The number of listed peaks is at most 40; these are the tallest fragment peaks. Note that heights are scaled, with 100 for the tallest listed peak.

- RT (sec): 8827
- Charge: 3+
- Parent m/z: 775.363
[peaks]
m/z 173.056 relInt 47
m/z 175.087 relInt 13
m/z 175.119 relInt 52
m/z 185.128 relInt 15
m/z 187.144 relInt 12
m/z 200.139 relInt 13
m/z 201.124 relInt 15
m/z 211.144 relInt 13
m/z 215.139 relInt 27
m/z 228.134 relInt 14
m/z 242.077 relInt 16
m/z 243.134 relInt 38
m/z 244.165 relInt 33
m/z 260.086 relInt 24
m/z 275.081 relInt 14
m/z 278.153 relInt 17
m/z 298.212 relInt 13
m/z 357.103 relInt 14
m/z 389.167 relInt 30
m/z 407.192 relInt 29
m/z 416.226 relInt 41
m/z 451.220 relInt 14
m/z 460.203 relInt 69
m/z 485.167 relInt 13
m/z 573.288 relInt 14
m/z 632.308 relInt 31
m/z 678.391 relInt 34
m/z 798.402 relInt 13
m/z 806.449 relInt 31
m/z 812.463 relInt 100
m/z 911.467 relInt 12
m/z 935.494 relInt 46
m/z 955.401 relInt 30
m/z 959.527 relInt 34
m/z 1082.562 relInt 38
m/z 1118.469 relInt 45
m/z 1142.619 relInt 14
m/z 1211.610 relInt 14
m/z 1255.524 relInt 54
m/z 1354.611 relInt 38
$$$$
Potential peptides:
1. DGSDGAALLAVVHYYC(+57.02)PEQMK | 90%
Chemical formula: C101H154N26O33S2
Matched intensity: 27%
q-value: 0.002
From protein: Calmodulin-regulated spectrin-associated protein 1 (Camsap1, A2AHC3)
Position in protein: 246-266
Taxon: Mus musculus
Precursor neutral mass: 2323.067 Da
Fragment assignments: 173.056 = b2, 242.077 = b3-H2O, 260.086 = b3, 278.153 = y2, 298.212 = internal ALL, 357.103 = b4-H2O, 485.167 = b6-H2O, 632.308 = y5, 955.401 = y7, 1118.469 = y8, 1255.524 = y9

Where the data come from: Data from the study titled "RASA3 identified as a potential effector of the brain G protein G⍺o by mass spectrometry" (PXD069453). Taxon: Mus musculus. Sample conditions: material: whole brain lysate immunoprecipitate; treatment: anti-Gαo IP, GTPγS; dose: 100 µM nucleotide; extract: gel plug in-gel tryptic digest. Proteins were subjected to digestion with trypsin. Acquisition was done on Q Exactive Plus.